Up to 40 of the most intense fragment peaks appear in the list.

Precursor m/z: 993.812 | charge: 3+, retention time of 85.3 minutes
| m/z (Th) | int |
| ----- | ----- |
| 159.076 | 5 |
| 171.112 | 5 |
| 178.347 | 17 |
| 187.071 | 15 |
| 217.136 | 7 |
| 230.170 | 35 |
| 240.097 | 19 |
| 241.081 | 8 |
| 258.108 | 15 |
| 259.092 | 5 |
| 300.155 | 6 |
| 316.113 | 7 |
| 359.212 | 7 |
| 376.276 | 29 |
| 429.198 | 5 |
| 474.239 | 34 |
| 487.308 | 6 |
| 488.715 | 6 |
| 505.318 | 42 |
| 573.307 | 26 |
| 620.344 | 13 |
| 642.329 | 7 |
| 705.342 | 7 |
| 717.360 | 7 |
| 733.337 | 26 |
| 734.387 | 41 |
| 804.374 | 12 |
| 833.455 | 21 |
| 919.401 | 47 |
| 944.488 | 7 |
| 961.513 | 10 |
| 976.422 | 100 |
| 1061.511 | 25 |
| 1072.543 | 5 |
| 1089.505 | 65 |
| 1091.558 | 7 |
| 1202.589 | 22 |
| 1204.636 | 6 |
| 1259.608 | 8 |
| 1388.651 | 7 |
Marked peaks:
976.422  b7
1089.505  b8
919.401  b6
505.318  y2
734.387  y4
230.170  intact tag
474.239  b2
376.276  y1
573.307  b3
733.337  b4
1061.511  a8
1202.589  b9
833.455  y5
240.097  internal-EQ-H2O
258.108  internal-EQ
187.071  internal-AD
620.344  y3
804.374  b5
961.513  y6
241.081  internal-EE-H2O
1259.608  b10
717.360  y4-NH3
705.342  a4
944.488  y6-NH3
359.212  b1
316.113  internal-GEE
1388.651  b11
487.308  y2-H2O
300.155  internal-LGE
159.076  internal-AD-CO
1072.543  y7-H2O
171.112  internal-GL
429.198  internal-LGEE
259.092  internal-EE
Peptide call: [TMT6plex]-EDVC[Carbamidomethyl]ADGLLGEEQMIEQVNDEK[TMT6plex] (near certain)
Modifications: a TMT 6/10/11-plex tag on the N-terminus, carbamidomethylation on C4 and a TMT 6/10/11-plex tag on K22 | Monoisotopic mass: 2978.4255 Da | Bonds covered: 17 of 21 | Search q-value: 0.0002 | Measured neutral mass: 2978.414 Da | Residues whose order the peaks leave open: E12-E16

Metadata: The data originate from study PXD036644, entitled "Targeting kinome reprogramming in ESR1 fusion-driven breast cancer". The study covers Homo sapiens and Mus musculus. The sample: material: patient-derived xenograft tumor; clinical group: ER-positive breast cancer; fraction: 04. The peptides come from proteins digested with trypsin. The peptide ions were fragmented by HCD; the mass spectrometer was LTQ Orbitrap.